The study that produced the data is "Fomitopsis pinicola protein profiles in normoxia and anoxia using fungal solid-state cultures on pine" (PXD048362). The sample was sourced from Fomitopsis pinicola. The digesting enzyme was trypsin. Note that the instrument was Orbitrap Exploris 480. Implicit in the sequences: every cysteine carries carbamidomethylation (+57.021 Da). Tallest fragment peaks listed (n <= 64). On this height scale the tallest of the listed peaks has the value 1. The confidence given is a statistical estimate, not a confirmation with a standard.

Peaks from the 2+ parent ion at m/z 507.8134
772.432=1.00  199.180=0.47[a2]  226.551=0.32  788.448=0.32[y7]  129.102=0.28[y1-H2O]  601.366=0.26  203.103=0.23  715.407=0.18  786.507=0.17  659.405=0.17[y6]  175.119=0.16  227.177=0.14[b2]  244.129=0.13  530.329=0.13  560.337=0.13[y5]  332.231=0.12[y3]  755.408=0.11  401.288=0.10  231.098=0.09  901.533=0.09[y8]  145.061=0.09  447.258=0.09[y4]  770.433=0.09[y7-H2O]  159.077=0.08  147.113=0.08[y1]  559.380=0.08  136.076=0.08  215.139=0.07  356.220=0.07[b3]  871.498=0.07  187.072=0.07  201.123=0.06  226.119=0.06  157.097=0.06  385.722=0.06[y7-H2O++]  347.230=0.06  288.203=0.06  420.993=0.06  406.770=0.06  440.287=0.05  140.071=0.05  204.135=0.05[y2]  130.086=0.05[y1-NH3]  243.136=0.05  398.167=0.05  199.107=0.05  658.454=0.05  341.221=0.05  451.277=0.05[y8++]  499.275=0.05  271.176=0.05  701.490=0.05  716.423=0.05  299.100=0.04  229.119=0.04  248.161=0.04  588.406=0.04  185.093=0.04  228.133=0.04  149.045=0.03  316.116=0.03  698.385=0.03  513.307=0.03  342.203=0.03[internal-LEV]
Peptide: LLEVLDKGK
Conf.: 99%
Lower-ranked matches: -
Mods: none
Chemical formula: C46H83N11O14
Mass error: +0.1 ppm
Cleavages seen: 8 of 8
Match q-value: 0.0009
Likely interfering peptide: SGVGNAELLR, 2+, precursor 508.28. Ions: 145.061 is b2 | 175.119 is y1 | 244.129 is b3 | 288.203 is y2 | 401.288 is y3 | 530.329 is y4 | 601.366 is y5 | 715.407 is y6 | 772.432 is y7 | 871.498 is y8